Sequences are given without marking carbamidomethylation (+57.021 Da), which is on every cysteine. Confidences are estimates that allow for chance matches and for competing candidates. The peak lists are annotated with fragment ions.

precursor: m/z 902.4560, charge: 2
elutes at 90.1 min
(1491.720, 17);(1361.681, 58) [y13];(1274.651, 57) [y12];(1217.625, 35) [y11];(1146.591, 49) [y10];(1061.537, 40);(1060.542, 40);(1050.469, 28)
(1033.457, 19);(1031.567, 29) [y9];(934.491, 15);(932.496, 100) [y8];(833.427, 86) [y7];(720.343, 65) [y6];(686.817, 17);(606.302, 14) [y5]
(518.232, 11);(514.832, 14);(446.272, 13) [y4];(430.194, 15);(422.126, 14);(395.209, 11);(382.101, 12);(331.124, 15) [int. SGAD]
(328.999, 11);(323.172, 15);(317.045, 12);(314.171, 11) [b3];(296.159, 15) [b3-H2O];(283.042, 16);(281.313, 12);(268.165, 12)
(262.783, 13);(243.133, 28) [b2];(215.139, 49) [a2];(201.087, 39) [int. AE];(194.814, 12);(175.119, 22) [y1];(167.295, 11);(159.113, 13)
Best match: ELAESGADVVINCTGIR (confidence 0.90)
Mods: only the fixed ones
Monoisotopic mass: 1802.8833 Da
Share of listed intensity explained: 64%
Cleavages seen: 13 of 16
Neutral mass: 1802.897 Da
Residues whose order the peaks leave open: E1-L2, T14-I16

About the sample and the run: Organism(s): Sparus aurata. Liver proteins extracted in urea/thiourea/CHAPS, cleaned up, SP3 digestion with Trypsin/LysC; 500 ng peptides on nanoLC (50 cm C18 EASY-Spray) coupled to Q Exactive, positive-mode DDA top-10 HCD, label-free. Experimental condition: material: liver; trial: net handling; time: 45 days. Digestion: trypsin. Source instrument: Q Exactive.